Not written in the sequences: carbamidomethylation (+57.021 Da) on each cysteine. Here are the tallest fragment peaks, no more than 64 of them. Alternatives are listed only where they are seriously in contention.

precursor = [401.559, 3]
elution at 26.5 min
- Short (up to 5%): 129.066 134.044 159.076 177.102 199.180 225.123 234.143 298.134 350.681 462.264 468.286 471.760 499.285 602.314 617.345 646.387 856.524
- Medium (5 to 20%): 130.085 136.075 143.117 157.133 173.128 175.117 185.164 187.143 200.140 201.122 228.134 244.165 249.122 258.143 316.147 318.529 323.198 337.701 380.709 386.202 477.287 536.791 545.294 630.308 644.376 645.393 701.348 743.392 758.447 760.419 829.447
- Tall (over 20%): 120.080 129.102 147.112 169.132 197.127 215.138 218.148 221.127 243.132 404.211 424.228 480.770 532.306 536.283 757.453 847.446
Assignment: LEISDLKGEAK (confidence 99%)
Elemental formula: C52H91N13O19
Matched intensity: 59%
Bond coverage: 9 of 10
Taxon: Caenorhabditis elegans
Explained peaks: 129.102 [y1-H2O+], 130.085 [y1-NH3+], 147.112 [y1+], 200.140 [y2-H2O+], 201.122 [y2-NH3+], 215.138 [a2+], 218.148 [y2+], 225.123 [b2-H2O+], 243.132 [b2+], 258.143 [y5-NH3++], 316.147 [int(ISD)], 323.198 [y6++], 380.709 [y7++], 386.202 [y4-H2O+], 404.211 [y4+], 424.228 [y8++], 471.760 [y9-H2O++], 480.770 [y9++], 532.306 [y5+], 536.283 [y10-H2O++], 545.294 [y10++], 645.393 [y6+], 743.392 [y7-NH3+], 760.419 [y7+], 829.447 [y8-H2O+], 847.446 [y8+]

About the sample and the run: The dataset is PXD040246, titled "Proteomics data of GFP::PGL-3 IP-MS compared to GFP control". This sample is of Caenorhabditis elegans origin. Sample details: material: embryos; treatment: heat stress (26 °C); extract: GFP-Trap immunoprecipitation. Digest: trypsin. Spectra were recorded on Orbitrap Exploris 480 using HCD fragmentation.